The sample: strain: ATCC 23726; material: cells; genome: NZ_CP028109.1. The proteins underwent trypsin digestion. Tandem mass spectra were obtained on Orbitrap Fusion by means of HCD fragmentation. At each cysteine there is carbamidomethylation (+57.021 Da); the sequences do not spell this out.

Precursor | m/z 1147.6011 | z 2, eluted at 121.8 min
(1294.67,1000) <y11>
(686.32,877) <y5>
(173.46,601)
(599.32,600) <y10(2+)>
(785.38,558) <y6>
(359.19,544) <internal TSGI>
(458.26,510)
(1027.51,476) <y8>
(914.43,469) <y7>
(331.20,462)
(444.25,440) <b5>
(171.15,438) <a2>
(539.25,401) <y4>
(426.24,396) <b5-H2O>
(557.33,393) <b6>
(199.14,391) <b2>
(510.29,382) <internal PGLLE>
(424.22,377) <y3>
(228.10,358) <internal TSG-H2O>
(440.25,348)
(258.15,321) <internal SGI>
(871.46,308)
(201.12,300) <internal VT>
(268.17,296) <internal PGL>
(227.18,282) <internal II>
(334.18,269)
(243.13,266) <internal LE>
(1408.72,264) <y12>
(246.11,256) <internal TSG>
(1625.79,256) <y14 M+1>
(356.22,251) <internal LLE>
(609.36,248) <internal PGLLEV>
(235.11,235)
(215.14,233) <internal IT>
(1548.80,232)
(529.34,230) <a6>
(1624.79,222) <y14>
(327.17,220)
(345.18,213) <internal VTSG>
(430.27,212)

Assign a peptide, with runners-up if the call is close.
  VVTSGIITDNPGLLEVFDNYK	confident, 99%

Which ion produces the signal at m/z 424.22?
You are looking at y3 at m/z 424.22, which corresponds to the last 3 residues (NYK), charge 1+.

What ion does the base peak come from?
The annotation at m/z 1294.67 is y11, which stands for the last 11 residues (PGLLEVFDNYK), charge 1+.

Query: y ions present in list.
y3, y4, y5, y6, y7, y8, y10, y11, y12 and y14.